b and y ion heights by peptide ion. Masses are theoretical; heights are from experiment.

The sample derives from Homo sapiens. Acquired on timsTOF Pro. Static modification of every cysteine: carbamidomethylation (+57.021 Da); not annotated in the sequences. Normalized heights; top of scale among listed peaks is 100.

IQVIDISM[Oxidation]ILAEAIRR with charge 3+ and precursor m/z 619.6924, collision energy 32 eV
242.150 49 b2+
341.218 42 b3+
569.329 5 b5+
588.332 27 y10++
644.874 27 y11++
702.387 37 y12++
758.929 37 y13++
808.464 100 y14++
872.493 9 y15++

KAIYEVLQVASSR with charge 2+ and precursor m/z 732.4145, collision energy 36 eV
262.151 20 y2+
313.223 58 b3+
349.183 15 y3+
420.220 37 y4+
476.287 32 b4+
519.289 62 y5+
605.329 59 b5+
647.347 45 y6+
704.398 62 b6+
760.431 100 y7+
817.482 12 b7+
859.500 50 y8+
945.540 13 b8+
988.542 54 y9+
1044.609 14 b9+
1151.605 52 y10+
1264.690 28 y11+
1335.727 12 y12+

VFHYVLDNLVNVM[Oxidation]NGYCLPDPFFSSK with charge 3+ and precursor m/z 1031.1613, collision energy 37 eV
234.145 94 y2+
321.177 30 y3+
468.245 52 y4+
547.266 66 b4+
600.824 45 b10++
646.335 100 b5+
680.816 58 y11++
707.380 79 b12++
712.366 24 y6+
759.419 41 b6+
766.348 67 y13++
780.898 67 b13++
866.430 54 b15++
924.446 49 y8+
946.421 62 y16++
1027.977 41 b17++
1037.530 30 y9+
1101.573 12 b9+
1197.561 51 y10+
1200.641 35 b10+

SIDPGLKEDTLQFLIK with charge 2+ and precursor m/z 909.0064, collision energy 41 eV
260.197 65 y2+
316.150 72 b3+
373.281 65 y3+
470.225 73 b5+
520.349 65 y4+
583.309 31 b6+
648.408 31 y5+
711.404 83 b7+
840.446 54 b8+
862.540 68 y7+
955.473 64 b9+
977.567 100 y8+
1056.521 27 b10+
1106.609 41 y9+
1169.605 26 b11+
1234.704 59 y10+
1297.663 63 b12+
1670.900 88 b15+

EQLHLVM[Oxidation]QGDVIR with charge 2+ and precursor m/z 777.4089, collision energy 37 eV
258.108 48 b2+
288.203 54 y2+
371.193 76 b3+
387.271 91 y3+
502.298 44 y4+
508.251 65 b4+
559.320 54 y5+
621.336 76 b5+
687.378 75 y6+
720.404 100 b6+
834.414 17 y7+
867.439 13 b7+
933.482 77 y8+
1046.566 41 y9+
1052.519 20 b9+
1167.546 9 b10+
1183.625 56 y10+

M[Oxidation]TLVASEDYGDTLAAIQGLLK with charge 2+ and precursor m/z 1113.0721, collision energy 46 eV
249.090 38 b2+
260.197 10 y2+
362.174 43 b3+
373.281 11 y3+
430.302 38 y4+
461.243 100 b4+
532.280 62 b5+
558.361 71 y5+
619.312 23 b6+
671.445 34 y6+
742.482 35 y7+
748.355 27 b7+
813.519 33 y8+
863.382 34 b8+
926.603 13 y9+
1026.445 11 b9+
1027.651 7 y10+
1083.466 8 b10+
1142.678 8 y11+
1198.493 8 b11+
1199.699 17 y12+
1299.541 8 b12+
1362.763 7 y13+
1412.625 8 b13+
1477.790 12 y14+
1483.662 4 b14+
1554.699 2 b15+
1606.832 4 y15+
1667.783 2 b16+
1693.864 7 y16+

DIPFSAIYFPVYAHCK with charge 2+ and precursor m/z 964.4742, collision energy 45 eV
229.118 55 b2+
307.143 69 y2+
326.171 73 b3+
444.202 94 y3+
473.239 51 b4+
515.240 80 y4+
560.271 58 b5+
631.309 49 b6+
678.303 43 y5+
744.393 55 b7+
777.371 57 y6+
874.424 65 y7+
907.456 47 b8+
1021.492 100 y8+
1184.556 51 y9+
1297.640 41 y10+
1368.677 11 y11+
1455.709 39 y12+

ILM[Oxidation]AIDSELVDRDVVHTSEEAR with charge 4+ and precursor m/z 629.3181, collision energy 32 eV
227.175 33 b2+
246.156 30 y2+
374.211 29 b3+
375.199 15 y3+
415.194 76 y7++
445.248 12 b4+
464.728 45 y8++
504.241 6 y4+
514.262 34 y9++
591.273 38 y5+
649.826 48 y11++
692.321 100 y6+
707.339 16 y12++
744.374 6 b13++
756.874 29 y13++
813.416 83 y14++
829.380 13 y7+
877.937 33 y15++
921.453 57 y16++
928.448 15 y8+
978.966 87 y17++
1035.509 13 y18++
1071.027 6 y19++
1101.586 13 b10+
1142.544 31 y10+

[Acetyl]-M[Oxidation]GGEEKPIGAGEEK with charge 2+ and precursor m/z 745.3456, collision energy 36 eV
190.053 100 b1+
276.155 64 y2+
304.096 49 b3+
405.198 92 y3+
433.139 29 b4+
462.219 77 y4+
533.257 31 y5+
562.181 49 b5+
590.278 67 y6+
703.362 64 y7+
787.329 59 b7+
800.415 64 y8+
900.413 47 b8+
928.510 72 y9+
957.435 31 b9+
1028.472 24 b10+
1057.552 37 y10+
1186.595 13 y11+
1214.536 56 b12+
1243.616 40 y12+
1300.638 23 y13+

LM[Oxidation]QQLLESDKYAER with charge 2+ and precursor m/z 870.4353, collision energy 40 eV
261.127 18 b2+
389.185 58 b3+
517.244 100 b4+
538.262 39 y4+
630.328 53 b5+
666.357 28 y5+
743.412 37 b6+
781.384 52 y6+
868.416 25 y7+
872.455 31 b7+
997.458 9 y8+
1110.543 39 y9+
1202.609 20 b10+
1223.627 10 y10+

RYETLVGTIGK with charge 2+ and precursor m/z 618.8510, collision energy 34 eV
204.134 39 y2+
317.218 58 y3+
418.266 33 y4+
449.214 36 b3+
475.287 23 y5+
550.262 27 b4+
574.356 37 y6+
663.346 79 b5+
762.414 90 b6+
788.488 31 y8+
819.436 66 b7+
920.484 100 b8+
1033.568 34 b9+
1090.589 31 b10+